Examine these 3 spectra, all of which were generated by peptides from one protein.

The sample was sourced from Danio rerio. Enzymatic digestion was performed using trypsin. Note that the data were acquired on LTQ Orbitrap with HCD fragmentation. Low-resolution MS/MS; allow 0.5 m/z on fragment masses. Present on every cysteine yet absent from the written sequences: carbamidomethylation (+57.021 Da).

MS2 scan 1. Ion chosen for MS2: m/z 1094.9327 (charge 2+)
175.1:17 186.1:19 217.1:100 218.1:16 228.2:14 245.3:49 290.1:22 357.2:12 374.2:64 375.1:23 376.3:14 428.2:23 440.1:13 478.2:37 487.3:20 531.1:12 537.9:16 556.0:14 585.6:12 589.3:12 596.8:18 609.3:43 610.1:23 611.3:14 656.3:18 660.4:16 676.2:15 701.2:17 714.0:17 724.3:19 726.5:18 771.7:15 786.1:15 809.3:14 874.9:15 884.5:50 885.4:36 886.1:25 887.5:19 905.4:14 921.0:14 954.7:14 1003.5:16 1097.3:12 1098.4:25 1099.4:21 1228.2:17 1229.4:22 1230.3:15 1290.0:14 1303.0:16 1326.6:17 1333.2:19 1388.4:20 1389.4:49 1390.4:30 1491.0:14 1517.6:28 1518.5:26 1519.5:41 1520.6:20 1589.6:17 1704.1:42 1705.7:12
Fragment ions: 175.1 y1 +R; 290.1 y2 +D; 478.2 y4 +GM; 609.3 y5 +M; 724.3 y6 +D; 884.5 y7 +C; 1388.4 y11; 1517.6 y12 +E; 245.3 b2 +MI; 374.2 b3 +E; 487.3 b4 +I; 228.2 b2-NH3; 217.1 a2; 375.1 b3 isotope; 610.1 y5 isotope; 885.4 y7 isotope; 1518.5 y12 isotope
Matches:
1) MIEINAECMNVCDMGMDR | confident, 99%

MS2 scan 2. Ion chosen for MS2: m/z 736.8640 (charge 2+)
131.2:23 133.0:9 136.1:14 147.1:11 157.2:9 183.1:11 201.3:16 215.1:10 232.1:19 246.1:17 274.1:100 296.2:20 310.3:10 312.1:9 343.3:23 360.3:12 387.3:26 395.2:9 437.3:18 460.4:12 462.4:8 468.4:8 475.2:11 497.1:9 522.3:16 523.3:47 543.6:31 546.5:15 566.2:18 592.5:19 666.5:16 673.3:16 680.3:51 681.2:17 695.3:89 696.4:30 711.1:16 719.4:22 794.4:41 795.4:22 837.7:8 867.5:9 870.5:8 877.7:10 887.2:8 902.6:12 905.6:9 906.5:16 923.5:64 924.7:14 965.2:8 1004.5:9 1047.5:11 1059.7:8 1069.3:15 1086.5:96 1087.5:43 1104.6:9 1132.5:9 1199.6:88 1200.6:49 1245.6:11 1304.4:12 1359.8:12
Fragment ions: 232.1 y2 +GR; 360.3 y3 +K; 523.3 y4 +Y; 695.3 y6 +GD; 794.4 y7 +V; 923.5 y8 +E; 462.4 y8++; 1086.5 y9 +Y; 543.6 y9++; 1199.6 y10 +L; 1359.8 y11 +C; 680.3 y11++; 274.1 b2 +IC; 387.3 b3 +L; 215.1 y2-NH3; 343.3 y3-NH3; 246.1 a2; 522.3 a4; 136.1 immonium Y; 696.4 y6 isotope; 795.4 y7 isotope; 924.7 y8 isotope; 1087.5 y9 isotope; 1200.6 y10 isotope
Matches:
1) ICLYEVGDYKGR | confident, 99%

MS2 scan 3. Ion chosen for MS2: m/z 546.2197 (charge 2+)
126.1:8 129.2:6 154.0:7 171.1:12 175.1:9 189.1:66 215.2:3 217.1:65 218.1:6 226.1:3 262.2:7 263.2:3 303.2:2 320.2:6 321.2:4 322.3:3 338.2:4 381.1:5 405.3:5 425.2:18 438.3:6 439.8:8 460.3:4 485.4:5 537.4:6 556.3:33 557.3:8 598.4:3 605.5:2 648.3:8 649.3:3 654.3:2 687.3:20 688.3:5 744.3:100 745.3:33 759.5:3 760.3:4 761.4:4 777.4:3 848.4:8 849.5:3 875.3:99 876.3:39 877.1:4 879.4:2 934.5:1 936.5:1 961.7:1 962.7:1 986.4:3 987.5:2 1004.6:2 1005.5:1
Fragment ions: 175.1 y1 +R; 338.2 y2 +Y; 425.2 y3 +S; 556.3 y4 +M; 687.3 y5 +M; 744.3 y6 +G; 875.3 y7 +M; 438.3 y7++; 217.1 b2 +SE; 405.3 b4 +MG; 986.4 y8-H2O; 189.1 a2; 537.4 prec-H2O++; 557.3 y4 isotope; 688.3 y5 isotope; 745.3 y6 isotope; 876.3 y7 isotope
Matches:
1) SEMGMMSYR | confident, 99%

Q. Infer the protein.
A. Beta-crystallin B1 (crybb1l1, E7F8M1).

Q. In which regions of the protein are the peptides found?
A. SEMGMMSYR (23-31), MIEINAECMNVCDMGMDR (44-61), ICLYEVGDYKGR (122-133).

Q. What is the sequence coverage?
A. Of 219 residues, they cover 39 (18%).